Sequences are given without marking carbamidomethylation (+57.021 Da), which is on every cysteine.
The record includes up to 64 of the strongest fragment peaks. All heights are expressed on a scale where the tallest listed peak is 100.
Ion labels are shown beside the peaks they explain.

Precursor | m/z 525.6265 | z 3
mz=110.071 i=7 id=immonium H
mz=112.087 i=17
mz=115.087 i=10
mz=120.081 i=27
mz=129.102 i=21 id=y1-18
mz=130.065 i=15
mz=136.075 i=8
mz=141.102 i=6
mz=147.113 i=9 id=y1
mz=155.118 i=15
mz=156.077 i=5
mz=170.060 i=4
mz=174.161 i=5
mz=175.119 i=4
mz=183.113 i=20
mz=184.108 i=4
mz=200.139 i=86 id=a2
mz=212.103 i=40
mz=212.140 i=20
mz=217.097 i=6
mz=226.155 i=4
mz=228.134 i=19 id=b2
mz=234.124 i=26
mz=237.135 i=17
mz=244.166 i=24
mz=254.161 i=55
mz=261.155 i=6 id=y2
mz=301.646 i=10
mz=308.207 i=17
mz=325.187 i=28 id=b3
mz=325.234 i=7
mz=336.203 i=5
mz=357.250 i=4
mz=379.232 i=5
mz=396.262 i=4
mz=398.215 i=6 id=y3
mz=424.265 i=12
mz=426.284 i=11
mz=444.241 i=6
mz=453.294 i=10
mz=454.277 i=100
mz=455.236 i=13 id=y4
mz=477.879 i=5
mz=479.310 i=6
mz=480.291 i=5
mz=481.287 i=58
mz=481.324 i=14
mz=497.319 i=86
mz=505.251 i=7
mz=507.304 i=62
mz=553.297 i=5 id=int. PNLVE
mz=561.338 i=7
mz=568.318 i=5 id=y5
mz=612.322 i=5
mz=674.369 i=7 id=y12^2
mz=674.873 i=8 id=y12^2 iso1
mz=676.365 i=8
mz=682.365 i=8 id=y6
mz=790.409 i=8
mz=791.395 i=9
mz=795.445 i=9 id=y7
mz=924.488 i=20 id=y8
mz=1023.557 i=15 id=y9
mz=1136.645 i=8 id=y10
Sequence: NLPNLVELNLGHNK - very strong
Modified residues: none
Molecular formula: C69H115N21O21
Monoisotopic mass: 1573.8576 Da
Bonds covered: 12 of 13
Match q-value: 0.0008
Termini: one end was not made by the enzyme

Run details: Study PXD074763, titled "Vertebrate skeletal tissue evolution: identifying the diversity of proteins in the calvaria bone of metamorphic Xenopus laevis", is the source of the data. Organism of origin: Xenopus laevis. Experimental condition: material: calvaria bone (frontoparietal); time: stage NF60 (metamorphic tadpole). Enzyme: trypsin. Fragment spectra were generated by HCD and measured on Q Exactive HF-X.